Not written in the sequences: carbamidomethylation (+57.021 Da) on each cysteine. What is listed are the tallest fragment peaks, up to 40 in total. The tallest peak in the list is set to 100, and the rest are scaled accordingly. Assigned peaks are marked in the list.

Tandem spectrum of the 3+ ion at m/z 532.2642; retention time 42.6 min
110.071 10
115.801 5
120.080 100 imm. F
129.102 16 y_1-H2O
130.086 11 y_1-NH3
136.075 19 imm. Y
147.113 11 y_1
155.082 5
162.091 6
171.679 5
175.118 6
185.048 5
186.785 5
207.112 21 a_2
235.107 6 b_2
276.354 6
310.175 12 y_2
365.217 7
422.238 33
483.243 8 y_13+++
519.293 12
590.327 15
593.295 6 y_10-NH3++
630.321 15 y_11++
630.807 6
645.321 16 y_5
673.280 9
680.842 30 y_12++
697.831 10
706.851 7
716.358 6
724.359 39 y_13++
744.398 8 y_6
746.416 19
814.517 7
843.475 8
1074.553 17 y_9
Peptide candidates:
  FSTGQSDKVTSFYK (firm)
PTMs: none
Molecular formula: C72H107N17O24
Theoretical neutral mass: 1593.7675 Da
Error: +2.1 ppm
Share of listed intensity explained: 64%
Bonds covered: 8 of 13
From protein: E3 UFM1-protein ligase 1-like N-terminal domain-containing protein (TGME49_222360, S8GU11)
Residues: 237-250
Protein's organism: Toxoplasma gondii
Neutral mass: 1593.771 Da

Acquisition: The sample analysed here came from Toxoplasma gondii ME49. Recorded for this sample: strain: ME49; extract: in-gel tryptic digest. Cleavage enzyme: trypsin. What were the spectra measured on? Orbitrap Eclipse.